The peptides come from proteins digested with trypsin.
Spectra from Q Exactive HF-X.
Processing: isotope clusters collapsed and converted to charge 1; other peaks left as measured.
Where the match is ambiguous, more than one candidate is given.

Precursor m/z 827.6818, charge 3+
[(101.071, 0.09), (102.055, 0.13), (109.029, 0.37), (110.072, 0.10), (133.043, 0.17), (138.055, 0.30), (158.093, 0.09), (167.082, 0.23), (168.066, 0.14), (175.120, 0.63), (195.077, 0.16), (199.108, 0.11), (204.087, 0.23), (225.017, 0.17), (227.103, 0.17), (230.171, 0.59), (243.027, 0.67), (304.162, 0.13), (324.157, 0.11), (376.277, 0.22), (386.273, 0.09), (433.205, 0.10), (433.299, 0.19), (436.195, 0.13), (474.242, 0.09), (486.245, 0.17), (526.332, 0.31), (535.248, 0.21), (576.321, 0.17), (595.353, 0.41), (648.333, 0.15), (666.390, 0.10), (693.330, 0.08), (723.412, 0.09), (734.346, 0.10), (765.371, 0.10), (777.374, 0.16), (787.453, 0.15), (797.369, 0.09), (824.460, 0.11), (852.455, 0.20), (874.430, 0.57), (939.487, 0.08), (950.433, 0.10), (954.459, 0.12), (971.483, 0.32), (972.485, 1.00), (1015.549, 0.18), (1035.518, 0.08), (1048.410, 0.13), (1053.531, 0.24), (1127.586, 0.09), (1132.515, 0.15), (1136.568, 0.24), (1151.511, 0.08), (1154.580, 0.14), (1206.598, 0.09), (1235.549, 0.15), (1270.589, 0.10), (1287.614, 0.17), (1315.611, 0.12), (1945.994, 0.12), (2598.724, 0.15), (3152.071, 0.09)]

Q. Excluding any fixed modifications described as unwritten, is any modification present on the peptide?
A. Yes, it bears a TMT 6/10/11-plex tag on the N-terminus, phosphorylation on S3, phosphorylation on S4 and carbamidomethylation on C11.

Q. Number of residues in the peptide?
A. It contains 20 residues.

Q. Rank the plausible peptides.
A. (+229.16)-RAS(+79.97)S(+79.97)AGESNTC(+57.02)PPEIGTSDR
Confidence: very high

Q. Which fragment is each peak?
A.
- 175.120: y1
- 230.171: tag ion
- 874.430: y8
- 971.483: y9
- 526.332: b3-H3PO4
- 535.248: y5
- 486.245: y9²⁺
- 133.043: imm C(cam)
- 777.374: y7
- 648.333: y6
- 102.055: imm E
- 1048.410: b7
- 954.459: y9-NH3
- 324.157: internal PPE
- 950.433: b7-H3PO4
- 386.273: b1
- 158.093: y1-NH3
- 693.330: b4-H3PO4
- 1151.511: b9-H3PO4

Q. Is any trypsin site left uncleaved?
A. Count: 1. Location: after R1.

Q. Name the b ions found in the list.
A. b1 and b7.

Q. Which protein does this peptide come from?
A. Pleckstrin homology domain-containing family G member 1 (PLEKHG1, Q9ULL1), residues 608 to 627.